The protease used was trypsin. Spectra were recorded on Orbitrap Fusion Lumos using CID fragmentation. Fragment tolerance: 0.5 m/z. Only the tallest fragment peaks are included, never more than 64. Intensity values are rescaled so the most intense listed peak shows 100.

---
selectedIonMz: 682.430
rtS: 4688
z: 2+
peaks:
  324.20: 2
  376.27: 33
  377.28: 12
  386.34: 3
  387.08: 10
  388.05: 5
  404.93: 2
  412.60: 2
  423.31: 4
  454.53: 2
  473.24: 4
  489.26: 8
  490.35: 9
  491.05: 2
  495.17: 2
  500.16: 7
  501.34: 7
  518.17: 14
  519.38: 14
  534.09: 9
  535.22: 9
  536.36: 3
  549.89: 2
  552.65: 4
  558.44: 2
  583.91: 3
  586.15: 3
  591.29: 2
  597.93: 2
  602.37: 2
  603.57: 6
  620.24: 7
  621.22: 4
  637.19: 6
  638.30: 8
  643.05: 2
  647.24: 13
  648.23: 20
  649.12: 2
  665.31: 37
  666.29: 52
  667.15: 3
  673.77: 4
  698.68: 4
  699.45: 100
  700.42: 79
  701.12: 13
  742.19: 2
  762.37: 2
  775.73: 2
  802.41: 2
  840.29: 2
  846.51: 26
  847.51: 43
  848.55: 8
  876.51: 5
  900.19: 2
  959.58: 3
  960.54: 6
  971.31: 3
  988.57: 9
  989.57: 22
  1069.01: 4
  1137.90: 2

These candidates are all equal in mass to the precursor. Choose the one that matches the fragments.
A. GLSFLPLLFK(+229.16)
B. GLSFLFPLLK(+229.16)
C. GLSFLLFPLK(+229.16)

B, which is GLSFLFPLLK(+229.16). b and y ion matches: 7 for A, 12 for B and 9 for C.

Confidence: 99%
Fragment annotation: y4 at 699.45 | a8 at 847.51 | b6 at 665.31 | y1 at 376.27 | y5 at 846.51 | b5 at 518.17 | b6-H2O at 647.24 | b4-H2O at 387.08 | a5 at 490.35 | b9 at 988.57 | y2 at 489.26 | b5-H2O at 500.16 | a9 at 960.54 | y6 at 959.58 | y3 at 602.37 | b7 at 762.37